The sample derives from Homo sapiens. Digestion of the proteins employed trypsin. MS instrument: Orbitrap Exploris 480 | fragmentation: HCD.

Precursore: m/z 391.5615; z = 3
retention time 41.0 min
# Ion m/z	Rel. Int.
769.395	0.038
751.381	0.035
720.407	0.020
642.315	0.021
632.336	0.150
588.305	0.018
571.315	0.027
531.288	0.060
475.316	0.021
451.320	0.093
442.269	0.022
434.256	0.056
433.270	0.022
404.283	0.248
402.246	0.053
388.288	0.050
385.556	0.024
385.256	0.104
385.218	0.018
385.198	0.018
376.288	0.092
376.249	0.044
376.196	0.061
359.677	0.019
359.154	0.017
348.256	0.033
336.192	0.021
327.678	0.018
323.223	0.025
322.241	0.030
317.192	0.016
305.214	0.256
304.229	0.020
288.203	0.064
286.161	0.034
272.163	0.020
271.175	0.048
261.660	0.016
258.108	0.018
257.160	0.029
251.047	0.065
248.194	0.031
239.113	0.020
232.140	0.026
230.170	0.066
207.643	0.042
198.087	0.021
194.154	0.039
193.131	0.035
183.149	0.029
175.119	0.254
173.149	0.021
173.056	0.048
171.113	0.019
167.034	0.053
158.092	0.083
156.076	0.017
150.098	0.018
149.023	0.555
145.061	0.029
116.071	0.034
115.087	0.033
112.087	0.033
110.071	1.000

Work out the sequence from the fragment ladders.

The precursor's neutral mass is 1171.663 Da, given m/z 391.5615 and charge 3+.

y series, C-terminal residue first, counted from water plus a proton (19.018):
y1 175.119: +156.101 = R
y3 402.246: +227.127 = a gap that fits A + R, or L/I + N, or Q + V (order open)
y4 531.288: +129.042 = E
y5 632.336: +101.048 = T
y6 769.395: +137.059 = H
MH+ - last y ion: 403.27 = V with the terminal +304.21

Together the steps give [+304.2071]-VHTE[gap 227.127]R, with each open stretch written as its mass.

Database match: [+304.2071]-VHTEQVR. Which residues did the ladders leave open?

Gap 227.127 -> QV (227.127)
The whole peptide comes to 1171.663 Da, against 1171.663 measured.

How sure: 95%
Fragment annotation: H immonium = 110.071; R-NH3 immonium = 112.087; y1-NH3 = 158.092; y1 = 175.119; int HT = 239.113; y2-NH3 = 257.160; int EQ = 258.108; b2 2+ = 271.175; tag ion = 305.214; int TEQ = 359.154; y6-H2O 2+ = 376.196; a1 = 376.288; y6 2+ = 385.198; y3-NH3 = 385.218; prec-H2O 3+ = 385.556; y3 = 402.246; b1 = 404.283; y4 = 531.288; y5 = 632.336; y6-H2O = 751.381; y6 = 769.395